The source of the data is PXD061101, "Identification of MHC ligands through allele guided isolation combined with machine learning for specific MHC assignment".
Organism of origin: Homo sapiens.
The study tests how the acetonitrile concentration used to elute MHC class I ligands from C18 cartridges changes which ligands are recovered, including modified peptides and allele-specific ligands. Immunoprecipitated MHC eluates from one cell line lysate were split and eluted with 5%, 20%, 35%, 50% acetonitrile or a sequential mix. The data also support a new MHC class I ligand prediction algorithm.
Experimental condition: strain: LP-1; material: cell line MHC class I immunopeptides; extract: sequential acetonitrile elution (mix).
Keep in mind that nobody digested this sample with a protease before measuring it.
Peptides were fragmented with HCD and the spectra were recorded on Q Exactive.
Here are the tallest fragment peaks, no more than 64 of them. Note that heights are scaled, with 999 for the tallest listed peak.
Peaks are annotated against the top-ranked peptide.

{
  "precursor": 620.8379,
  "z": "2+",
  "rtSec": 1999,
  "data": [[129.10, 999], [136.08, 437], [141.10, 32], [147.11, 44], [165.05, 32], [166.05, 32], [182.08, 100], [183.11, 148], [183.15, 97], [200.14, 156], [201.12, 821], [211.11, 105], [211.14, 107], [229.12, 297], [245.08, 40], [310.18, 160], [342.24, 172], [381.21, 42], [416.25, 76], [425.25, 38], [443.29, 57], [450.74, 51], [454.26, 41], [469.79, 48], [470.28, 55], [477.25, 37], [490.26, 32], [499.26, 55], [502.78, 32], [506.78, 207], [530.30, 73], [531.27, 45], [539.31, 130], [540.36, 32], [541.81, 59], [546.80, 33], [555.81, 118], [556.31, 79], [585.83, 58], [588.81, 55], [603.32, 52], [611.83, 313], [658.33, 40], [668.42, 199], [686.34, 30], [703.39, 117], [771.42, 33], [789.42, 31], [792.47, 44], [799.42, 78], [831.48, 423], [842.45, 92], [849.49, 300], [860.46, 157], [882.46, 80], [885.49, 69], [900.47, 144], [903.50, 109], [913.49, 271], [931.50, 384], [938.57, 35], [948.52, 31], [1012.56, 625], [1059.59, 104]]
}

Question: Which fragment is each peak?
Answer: 182.08 (y1 +Y), 310.18 (y2 +K), 381.21 (y3 +A), 792.47 (y7), 849.49 (y8 +G), 425.25 (y8²⁺), 1012.56 (y9 +Y), 506.78 (y9²⁺), 556.31 (y10²⁺ +V), 229.12 (b2 +EV), 789.42 (b7), 860.46 (b8 +A), 931.50 (b9 +A), 1059.59 (b10 +K), 530.30 (b10²⁺), 211.11 (b2-H2O), 658.33 (b6-H2O), 771.42 (b7-H2O), 842.45 (b8-H2O), 913.49 (b9-H2O), 201.12 (a2), 903.50 (a9), 611.83 (p-H2O²⁺), 200.14 (int. AK), 136.08 (Y immonium)

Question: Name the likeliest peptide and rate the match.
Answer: EVYGARLAAKY
How sure: firm, 99%

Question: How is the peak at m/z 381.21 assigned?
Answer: m/z 381.21 represents y3, namely the last 3 residues (AKY), charge 1+.